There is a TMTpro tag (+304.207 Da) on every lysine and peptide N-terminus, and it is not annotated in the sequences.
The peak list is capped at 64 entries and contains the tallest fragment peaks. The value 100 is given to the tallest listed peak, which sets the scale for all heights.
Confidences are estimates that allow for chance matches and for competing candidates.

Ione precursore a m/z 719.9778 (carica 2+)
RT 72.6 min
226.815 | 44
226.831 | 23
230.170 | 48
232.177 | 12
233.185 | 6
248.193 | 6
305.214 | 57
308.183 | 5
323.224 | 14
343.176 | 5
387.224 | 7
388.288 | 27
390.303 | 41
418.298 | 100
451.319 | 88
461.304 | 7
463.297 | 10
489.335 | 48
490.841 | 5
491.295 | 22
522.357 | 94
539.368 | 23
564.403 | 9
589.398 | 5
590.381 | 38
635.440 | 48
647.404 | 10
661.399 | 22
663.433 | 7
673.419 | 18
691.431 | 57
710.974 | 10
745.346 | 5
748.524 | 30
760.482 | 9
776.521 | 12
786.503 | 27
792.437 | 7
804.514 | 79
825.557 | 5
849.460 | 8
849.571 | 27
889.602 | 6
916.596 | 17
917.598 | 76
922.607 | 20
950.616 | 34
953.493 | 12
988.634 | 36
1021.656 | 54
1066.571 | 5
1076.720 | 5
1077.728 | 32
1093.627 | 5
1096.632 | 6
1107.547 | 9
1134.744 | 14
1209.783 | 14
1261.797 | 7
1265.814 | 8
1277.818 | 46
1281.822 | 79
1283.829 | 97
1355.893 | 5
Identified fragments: 305.21 = cleaved tag, 387.22 = internal ATTL, 390.30 = a1, 418.30 = b1, 451.32 = y1, 489.34 = b2, 522.36 = y2, 590.38 = b3, 635.44 = y3, 663.43 = a4, 673.42 = b4-H2O, 691.43 = b4, 710.97 = prec-H2O(2+), 748.52 = y4, 776.52 = a5, 786.50 = b5-H2O, 804.51 = b5, 849.57 = y5, 889.60 = a6, 917.60 = b6, 950.62 = y6, 988.63 = b7, 1021.66 = y7
Sequences that fit: {"IATTLIAK": "high"}
Formula: C54[13C]14H121N11[15N]4O17; Error: -0.4 ppm; Cleavages seen: 7 of 7; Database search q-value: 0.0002; Precursor neutral mass: 1437.941 Da; Stretches of unproven order: none

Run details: Protease used: trypsin. Analysis was carried out on Orbitrap Fusion Lumos.